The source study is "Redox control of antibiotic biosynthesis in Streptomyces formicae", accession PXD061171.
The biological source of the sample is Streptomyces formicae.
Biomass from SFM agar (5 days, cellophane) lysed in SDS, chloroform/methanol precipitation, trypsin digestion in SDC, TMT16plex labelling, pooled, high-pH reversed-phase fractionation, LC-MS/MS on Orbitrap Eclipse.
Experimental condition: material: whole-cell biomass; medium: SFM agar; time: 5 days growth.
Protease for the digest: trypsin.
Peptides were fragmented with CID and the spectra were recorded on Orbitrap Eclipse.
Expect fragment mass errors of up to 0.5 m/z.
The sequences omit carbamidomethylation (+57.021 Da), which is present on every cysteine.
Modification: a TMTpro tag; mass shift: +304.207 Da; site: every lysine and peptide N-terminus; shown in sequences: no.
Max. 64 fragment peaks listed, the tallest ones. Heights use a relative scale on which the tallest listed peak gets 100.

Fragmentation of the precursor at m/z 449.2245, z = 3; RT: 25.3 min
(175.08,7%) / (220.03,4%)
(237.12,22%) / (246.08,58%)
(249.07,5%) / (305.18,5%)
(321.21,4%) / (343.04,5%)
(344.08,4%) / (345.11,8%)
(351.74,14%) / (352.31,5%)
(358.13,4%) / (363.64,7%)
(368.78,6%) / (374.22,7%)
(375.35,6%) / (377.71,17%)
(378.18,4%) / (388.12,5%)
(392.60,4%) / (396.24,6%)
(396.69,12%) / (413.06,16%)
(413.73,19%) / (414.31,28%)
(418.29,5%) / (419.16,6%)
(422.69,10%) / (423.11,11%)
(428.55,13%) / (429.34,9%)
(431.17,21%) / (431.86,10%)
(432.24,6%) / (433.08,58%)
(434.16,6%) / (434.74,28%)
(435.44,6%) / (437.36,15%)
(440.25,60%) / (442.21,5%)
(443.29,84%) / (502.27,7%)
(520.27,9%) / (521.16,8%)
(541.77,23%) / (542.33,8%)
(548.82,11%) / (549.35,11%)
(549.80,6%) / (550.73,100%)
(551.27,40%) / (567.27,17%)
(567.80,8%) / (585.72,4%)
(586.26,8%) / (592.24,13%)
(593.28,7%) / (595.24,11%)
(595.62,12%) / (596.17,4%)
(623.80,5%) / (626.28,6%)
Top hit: GGTPHACDAR
Match probability: 0.95
Could also be: nothing close
PTMs: only the fixed ones
Bond coverage: 5 of 9
Source protein: Oxidoreductase (KY5_0336, A0A291Q1J1)
Location: 268-277
Order not shown by the fragments: G1-G2, P4-H5, A6-D8
Marked peaks:
175.08  y1
246.08  y2
377.71  b5(2+)
413.73  y7(2+) or b6(2+)
419.16  b2
443.29  p-H2O(3+)
520.27  b3
541.77  b8-H2O(2+)
550.73  b8(2+)
592.24  y5